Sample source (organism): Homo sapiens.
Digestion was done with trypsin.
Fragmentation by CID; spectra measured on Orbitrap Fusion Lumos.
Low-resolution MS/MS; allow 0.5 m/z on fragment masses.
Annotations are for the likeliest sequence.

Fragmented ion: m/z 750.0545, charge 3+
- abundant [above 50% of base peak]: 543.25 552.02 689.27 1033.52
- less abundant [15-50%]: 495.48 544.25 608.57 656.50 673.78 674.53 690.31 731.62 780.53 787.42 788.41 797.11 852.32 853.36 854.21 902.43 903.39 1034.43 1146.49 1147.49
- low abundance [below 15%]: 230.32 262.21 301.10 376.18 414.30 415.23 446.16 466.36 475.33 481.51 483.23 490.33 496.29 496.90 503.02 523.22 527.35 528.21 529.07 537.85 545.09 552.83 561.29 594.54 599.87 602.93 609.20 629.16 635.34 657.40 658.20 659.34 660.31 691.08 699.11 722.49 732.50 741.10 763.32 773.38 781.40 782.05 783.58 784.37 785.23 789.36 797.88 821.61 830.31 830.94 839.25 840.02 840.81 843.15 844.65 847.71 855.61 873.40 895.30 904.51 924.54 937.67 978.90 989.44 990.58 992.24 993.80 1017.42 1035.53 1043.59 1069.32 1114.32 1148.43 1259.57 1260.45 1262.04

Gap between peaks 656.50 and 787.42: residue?
Spacing 130.92 -> methionine (M), residue mass 131.04.

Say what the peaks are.
262.21: y2, 446.16: y4, 475.33: b2, 495.48: b6 2+, 543.25: y5, 544.25: y5 iso1, 552.02: b7 2+, 608.57: b8 2+, 656.50: y6, 657.40: y6 iso1, 673.78: b9 2+, 689.27: b4, 690.31: b4 iso1, 731.62: b10 2+, 780.53: y13 2+, 787.42: y7, 788.41: y7 iso1, 797.11: b11 2+, 852.32: b5, 902.43: y8, 903.39: y8 iso1, 989.44: b6, 1033.52: y9, 1034.43: y9 iso1, 1146.49: y10, 1259.57: y11

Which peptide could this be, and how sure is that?
* [TMT6plex]-NMVDYHLIMDMIPAISR (confidence 99%)

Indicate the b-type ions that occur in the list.
b2, b4, b5, b6, b7, b8, b9, b10 and b11.

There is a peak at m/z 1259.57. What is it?
m/z 1259.57: y11, the last 11 residues (LIMDMIPAISR), charge 1+.

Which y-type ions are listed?
y2, y4, y5, y6, y7, y8, y9, y10, y11 and y13.